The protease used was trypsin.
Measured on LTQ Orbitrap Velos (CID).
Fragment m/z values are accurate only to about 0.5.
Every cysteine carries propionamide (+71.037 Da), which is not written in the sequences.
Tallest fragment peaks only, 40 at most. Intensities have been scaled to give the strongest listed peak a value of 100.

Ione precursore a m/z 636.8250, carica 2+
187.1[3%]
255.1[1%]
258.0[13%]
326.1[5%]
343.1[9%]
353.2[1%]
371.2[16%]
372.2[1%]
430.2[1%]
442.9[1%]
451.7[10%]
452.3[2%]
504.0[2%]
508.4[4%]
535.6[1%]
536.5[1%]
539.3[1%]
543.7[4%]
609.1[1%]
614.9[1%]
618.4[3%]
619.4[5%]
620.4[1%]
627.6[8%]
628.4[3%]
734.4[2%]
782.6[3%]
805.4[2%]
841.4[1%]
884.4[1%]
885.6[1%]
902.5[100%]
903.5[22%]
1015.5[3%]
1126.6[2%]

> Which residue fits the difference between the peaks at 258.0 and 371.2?
Observed difference: 113.2. Matching residue: leucine or isoleucine (L/I). Residue mass: 113.1.

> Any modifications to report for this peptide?
Negative.

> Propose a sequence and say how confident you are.
  GEALPANTSEGVK [99%]

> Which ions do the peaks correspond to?
902.5 → y9
903.5 → y9+i
371.2 → b4
258.0 → b3
451.7 → y9(2+)
343.1 → a4
627.6 → p-H2O(2+)
543.7 → y11(2+)
508.4 → y10(2+)
187.1 → b2
1015.5 → y10
805.4 → y8
734.4 → y7
884.4 → y9-H2O
372.2 → b4+i
841.4 → b9
353.2 → b4-H2O
539.3 → b6

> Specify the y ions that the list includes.
y7, y8, y9, y10 and y11.

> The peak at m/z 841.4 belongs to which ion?
m/z: 841.4 | Ion: b9 | Description: the first 9 residues (GEALPANTS), charge 1+

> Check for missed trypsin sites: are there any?
No.

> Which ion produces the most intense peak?
Peak at m/z 902.5, assigned y9: the last 9 residues (PANTSEGVK), charge 1+.